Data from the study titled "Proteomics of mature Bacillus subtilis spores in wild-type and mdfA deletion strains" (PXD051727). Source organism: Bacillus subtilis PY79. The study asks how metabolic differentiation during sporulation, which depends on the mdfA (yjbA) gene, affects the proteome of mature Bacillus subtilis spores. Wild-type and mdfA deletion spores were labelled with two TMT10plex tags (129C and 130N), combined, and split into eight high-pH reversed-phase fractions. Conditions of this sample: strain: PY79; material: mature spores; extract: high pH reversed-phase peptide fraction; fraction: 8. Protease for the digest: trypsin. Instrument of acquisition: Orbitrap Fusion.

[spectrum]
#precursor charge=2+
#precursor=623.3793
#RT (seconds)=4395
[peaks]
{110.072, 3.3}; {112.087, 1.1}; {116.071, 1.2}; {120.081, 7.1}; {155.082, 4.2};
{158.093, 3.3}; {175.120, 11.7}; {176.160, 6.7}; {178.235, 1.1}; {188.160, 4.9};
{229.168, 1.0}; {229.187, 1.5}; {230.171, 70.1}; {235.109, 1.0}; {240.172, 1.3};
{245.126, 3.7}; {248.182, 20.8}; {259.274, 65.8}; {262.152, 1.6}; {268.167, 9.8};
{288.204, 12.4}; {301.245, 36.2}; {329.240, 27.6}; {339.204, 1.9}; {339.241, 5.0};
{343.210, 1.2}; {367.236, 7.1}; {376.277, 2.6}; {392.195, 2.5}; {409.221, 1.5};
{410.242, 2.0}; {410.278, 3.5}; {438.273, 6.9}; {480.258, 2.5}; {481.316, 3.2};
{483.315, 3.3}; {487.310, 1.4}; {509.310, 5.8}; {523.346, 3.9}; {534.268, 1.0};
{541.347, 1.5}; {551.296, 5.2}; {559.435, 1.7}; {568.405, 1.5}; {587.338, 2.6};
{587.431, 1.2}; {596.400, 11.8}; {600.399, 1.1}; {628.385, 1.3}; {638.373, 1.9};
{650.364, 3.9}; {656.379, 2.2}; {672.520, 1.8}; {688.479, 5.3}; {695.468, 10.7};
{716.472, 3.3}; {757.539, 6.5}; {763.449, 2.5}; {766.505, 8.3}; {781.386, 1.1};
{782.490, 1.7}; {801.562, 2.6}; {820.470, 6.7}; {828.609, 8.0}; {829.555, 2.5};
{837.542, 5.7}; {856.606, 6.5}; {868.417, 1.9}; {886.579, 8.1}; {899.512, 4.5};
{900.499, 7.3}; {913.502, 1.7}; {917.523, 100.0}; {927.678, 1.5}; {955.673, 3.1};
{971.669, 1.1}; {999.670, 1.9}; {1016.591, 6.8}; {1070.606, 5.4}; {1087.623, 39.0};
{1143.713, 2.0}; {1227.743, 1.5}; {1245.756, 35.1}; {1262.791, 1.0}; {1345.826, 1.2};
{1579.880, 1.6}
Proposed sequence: [TMT6plex]-VPGLVAAFSR
Assignment confidence: secure
Alternative assignments: -
Molecular formula: C55[13C]4H97N14[15N]O14; Theoretical neutral mass: 1244.7444 Da; Explained intensity: 59%; Backbone bonds with an ion: 9 of 9; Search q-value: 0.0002; Protein match: Citrate synthase 2 (citZ, P39120); Position in protein: 127-136; Species: Bacillus subtilis; Neutral mass: 1244.744 Da; Residues the ladder does not order: none
Peak assignments: 917.523 y9, 230.171 intact tag, 301.245 a1, 1245.756 p, 329.240 b1, 596.400 b4, 175.120 y1, 695.468 b5, 268.167 int. PGL, 766.505 b6, 900.499 y9-NH3, 120.081 Imm-F, 367.236 int. PGLV, 438.273 int. PGLVA, 820.470 y8, 509.310 int. PGLVAA, 837.542 b7, 551.296 y5, 899.512 y9-H2O, 650.364 y6, 245.126 y2-NH3, 483.315 b3, 158.093 y1-NH3, 763.449 y7, 480.258 y4, 392.195 y3-NH3, 262.152 y2, 409.221 y3, 568.405 a4, 112.087 Imm-R-NH3, 534.268 y5-NH3